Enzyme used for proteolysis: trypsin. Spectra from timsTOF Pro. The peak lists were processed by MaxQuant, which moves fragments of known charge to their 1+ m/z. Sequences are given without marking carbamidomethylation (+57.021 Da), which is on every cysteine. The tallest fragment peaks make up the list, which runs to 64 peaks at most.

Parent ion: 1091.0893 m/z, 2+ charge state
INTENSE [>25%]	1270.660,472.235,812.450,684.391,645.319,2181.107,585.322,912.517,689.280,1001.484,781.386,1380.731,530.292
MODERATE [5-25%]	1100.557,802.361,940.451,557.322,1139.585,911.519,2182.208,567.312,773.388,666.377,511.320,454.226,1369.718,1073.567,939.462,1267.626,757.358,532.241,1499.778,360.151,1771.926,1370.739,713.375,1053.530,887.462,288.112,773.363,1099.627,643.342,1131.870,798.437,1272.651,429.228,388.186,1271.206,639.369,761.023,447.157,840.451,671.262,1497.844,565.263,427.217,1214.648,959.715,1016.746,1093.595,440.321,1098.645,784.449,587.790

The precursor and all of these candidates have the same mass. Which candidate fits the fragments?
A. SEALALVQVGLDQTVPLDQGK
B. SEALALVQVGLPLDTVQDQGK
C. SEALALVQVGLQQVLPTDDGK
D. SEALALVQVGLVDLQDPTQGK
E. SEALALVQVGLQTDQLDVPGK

D

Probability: 0.99
Fragment matches:
* 530.292 = y5+
* 645.319 = y6+
* 1001.484 = y9+
* 1100.557 = y10+
* 1270.660 = y12+
* 1369.718 = y13+
* 472.235 = b5+
* 585.322 = b6+
* 684.391 = b7+
* 812.450 = b8+
* 911.519 = b9+
* 454.226 = b5-H2O+
* 567.312 = b6-H2O+
* 666.377 = b7-H2O+
* 784.449 = a8+